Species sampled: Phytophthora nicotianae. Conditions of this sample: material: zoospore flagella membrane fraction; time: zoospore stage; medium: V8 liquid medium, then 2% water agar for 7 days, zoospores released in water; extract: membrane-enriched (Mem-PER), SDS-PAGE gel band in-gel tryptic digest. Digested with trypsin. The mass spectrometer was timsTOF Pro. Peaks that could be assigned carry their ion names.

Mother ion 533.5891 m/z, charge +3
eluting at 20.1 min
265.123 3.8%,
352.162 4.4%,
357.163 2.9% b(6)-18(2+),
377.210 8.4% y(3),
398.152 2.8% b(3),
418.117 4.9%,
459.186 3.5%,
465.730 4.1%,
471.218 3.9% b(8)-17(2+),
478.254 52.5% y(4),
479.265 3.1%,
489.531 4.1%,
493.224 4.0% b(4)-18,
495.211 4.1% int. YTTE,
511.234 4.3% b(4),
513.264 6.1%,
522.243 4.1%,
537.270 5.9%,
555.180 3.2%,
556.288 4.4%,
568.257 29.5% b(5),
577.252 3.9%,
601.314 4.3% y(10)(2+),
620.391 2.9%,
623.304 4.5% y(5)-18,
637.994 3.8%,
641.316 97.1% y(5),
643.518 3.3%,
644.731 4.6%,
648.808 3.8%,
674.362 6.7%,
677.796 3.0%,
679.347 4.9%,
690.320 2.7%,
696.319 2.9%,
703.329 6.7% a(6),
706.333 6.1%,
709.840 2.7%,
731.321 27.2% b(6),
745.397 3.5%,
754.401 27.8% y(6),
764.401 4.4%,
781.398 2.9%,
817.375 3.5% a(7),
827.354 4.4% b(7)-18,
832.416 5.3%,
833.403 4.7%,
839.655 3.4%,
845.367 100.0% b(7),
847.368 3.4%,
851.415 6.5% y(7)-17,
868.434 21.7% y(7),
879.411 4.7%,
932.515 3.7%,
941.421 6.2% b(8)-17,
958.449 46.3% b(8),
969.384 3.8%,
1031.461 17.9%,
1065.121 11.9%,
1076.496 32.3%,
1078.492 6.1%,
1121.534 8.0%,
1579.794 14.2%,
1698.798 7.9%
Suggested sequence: MHELGYNLYTTEK
Confidence: near certain, 99%
Molecular formula: C71H107N17O23S; Explained intensity: 66%; Bonds covered: 8 of 12; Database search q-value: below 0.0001